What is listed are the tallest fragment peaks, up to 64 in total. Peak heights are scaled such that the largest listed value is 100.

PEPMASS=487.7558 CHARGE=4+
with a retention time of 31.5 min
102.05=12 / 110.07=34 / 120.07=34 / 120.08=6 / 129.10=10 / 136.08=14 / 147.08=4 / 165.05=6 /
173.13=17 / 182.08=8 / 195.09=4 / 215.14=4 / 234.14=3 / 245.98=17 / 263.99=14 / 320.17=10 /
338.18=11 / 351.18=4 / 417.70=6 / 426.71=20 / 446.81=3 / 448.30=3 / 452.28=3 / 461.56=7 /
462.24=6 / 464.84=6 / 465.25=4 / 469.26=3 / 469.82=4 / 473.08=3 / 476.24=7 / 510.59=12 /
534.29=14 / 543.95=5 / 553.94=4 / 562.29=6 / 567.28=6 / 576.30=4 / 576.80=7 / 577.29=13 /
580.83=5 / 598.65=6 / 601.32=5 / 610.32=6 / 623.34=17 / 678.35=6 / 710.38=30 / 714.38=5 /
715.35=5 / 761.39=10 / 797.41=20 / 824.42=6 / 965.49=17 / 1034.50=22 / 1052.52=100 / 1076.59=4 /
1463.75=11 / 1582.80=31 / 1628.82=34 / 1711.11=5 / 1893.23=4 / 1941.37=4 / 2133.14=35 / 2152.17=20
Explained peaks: 120.07 (y1 +T); 710.38 (y6); 797.41 (y7 +S); 338.18 (b3 +SIH); 965.49 (b11); 1052.52 (b12 +S); 576.30 (b13^2+ +V); 476.24 (b16^3+ +SST); 1582.80 (b17 +R); 577.29 (b18^3+ +F); 610.32 (b19^3+ +V); 102.05 (y1-H2O); 320.17 (b3-H2O); 1034.50 (b12-H2O); 173.13 (a2); 195.09 (internal-HG); 110.07 (imm. H); 120.08 (imm. F)
Match: SIHGGSGGRGVSVSSTRFVT 90%
PTMs: none
Calculated mass: 1946.9922 Da
Precursor mass error: +1.0 ppm
Intensity explained: 49%
Protein match: Keratin, type I cytoskeletal 19 (Krt19, P19001)
Observed mass: 1946.994 Da
Order taken from the database: S1-H3, G4-V11, S15-T16

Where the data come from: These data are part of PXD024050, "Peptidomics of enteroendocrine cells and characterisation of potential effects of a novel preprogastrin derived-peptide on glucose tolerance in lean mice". The sample was obtained from Mus musculus. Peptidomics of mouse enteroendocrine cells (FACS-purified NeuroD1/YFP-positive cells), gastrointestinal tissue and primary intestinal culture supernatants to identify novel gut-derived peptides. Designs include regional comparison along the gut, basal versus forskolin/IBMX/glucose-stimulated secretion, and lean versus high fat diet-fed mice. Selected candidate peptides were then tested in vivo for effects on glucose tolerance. Take into account that no protease digestion was applied to these peptides. Note that the instrument was Q Exactive.